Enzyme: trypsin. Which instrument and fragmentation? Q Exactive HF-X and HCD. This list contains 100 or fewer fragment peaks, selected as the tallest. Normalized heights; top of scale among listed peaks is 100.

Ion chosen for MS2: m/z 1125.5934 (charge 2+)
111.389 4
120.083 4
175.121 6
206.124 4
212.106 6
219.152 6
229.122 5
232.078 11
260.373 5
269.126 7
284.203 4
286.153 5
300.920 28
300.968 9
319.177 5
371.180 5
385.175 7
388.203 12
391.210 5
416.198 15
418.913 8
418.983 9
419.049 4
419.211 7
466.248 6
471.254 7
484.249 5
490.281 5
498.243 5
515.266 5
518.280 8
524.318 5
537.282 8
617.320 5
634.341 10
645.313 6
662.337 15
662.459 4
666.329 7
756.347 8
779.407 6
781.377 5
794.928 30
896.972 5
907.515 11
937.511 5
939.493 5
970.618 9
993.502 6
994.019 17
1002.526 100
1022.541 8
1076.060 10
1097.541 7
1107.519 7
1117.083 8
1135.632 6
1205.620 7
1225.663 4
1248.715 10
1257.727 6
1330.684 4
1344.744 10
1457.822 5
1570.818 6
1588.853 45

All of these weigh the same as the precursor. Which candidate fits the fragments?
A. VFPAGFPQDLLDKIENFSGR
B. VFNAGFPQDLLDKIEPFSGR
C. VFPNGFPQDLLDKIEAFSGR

Candidate C. Matched b and y ion counts: 5 for A, 5 for B and 17 for C.

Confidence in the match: 0.99
What each peak is: 175.121 y1, 319.177 y3, 466.248 y4, 537.282 y5, 666.329 y6, 779.407 y7, 907.515 y8, 1022.541 y9, 1135.632 y10, 1248.715 y11, 1588.853 y14, 794.928 y14 2+, 896.972 y16 2+, 1002.526 y18 2+, 1076.060 y19 2+, 515.266 b5, 662.337 b6, 994.019 y18-NH3 2+, 498.243 b5-NH3, 645.313 b6-NH3, 1097.541 b10-H2O, 219.152 a2, 634.341 a6, 1117.083 parent-NH3 2+, 212.106 int. PN, 229.122 int. DL, 269.126 int. PNG, 416.198 int. FPNG, 120.083 immonium F